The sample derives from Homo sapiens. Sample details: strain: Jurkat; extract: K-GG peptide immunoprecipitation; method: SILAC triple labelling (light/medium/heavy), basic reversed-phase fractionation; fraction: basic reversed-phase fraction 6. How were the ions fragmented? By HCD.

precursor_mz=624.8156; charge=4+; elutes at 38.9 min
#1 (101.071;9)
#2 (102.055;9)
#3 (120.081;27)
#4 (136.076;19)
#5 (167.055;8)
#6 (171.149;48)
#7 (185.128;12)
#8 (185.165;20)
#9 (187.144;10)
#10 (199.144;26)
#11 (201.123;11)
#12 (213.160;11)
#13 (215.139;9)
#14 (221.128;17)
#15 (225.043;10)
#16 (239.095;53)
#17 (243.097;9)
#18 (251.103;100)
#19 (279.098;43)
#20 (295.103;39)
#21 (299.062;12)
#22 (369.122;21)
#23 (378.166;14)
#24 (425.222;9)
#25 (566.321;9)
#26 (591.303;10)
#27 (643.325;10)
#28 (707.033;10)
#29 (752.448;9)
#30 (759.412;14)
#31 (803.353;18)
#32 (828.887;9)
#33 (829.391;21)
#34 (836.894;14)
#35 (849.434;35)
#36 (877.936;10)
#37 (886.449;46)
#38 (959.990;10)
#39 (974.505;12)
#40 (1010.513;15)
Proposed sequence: DYVVTFPSKEEVQSQGKN[+0.9840]AQKI
Confidence: 25%
Other possibilities: DYVVTFPSKEEVQSQ[+0.9840]GKNAQKI, 15%; DYVVTFPSKEEVQSQGKNAQ[+0.9840]KI, 15%; anything else, 45%
Localization is not certain.
What each peak is under the best match: [(101.071, "immonium Q"), (102.055, "immonium E"), (120.081, "immonium F"), (136.076, "immonium Y"), (251.103, "a_2"), (279.098, "b_2"), (378.166, "b_3"), (591.303, "y_16+++"), (707.033, "y_19+++"), (877.936, "y_16-NH3++"), (886.449, "y_16++"), (959.990, "y_17++"), (974.505, "y_9"), (1010.513, "y_18++")]